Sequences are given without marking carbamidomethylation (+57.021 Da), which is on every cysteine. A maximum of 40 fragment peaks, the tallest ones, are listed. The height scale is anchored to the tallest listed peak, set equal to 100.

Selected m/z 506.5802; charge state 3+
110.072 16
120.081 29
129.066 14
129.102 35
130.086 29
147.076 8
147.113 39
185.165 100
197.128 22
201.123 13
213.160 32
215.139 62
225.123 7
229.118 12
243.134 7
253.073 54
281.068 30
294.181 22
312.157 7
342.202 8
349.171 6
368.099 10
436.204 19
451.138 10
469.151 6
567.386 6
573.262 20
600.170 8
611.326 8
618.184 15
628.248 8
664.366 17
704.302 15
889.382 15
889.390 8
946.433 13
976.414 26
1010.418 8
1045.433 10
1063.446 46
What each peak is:
- y1 +K, 147.113
- y3 +SD, 349.171
- y4 +S, 436.204
- y5 +H, 573.262
- y6 +M, 704.302
- y8 +GQ, 889.382
- y9 +S, 976.414
- y10 +S, 1063.446
- b2 +LV, 213.160
- b3 +E, 342.202
- y1-18, 129.102
- y1-17, 130.086
- y10-18, 1045.433
- a2, 185.165
- int IS, 201.123
- int EI-28, 215.139
- int EI-18, 225.123
- int VE, 229.118
- int EI, 243.134
- Imm-H, 110.072
Peptide call: LVEISSGQMHSSDK 99%
Modified residues: none | Elemental formula: C62H104N18O24S | Intensity explained: 63% | Cleavages seen: 10 of 13 | Residues whose order the peaks leave open: L1-V2, G7-Q8, S12-D13

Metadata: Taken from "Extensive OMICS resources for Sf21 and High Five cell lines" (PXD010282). The study's record names Spodoptera frugiperda and Trichoplusia ni. Experimental condition: strain: Sf21; material: cells; extract: tryptic peptides, high pH reversed-phase prefractionated; method: MaxQuant Andromeda peak list, HCD FTMS. Proteolysis: trypsin. Where isotope peaks gave a fragment's charge, it was converted to its singly charged m/z.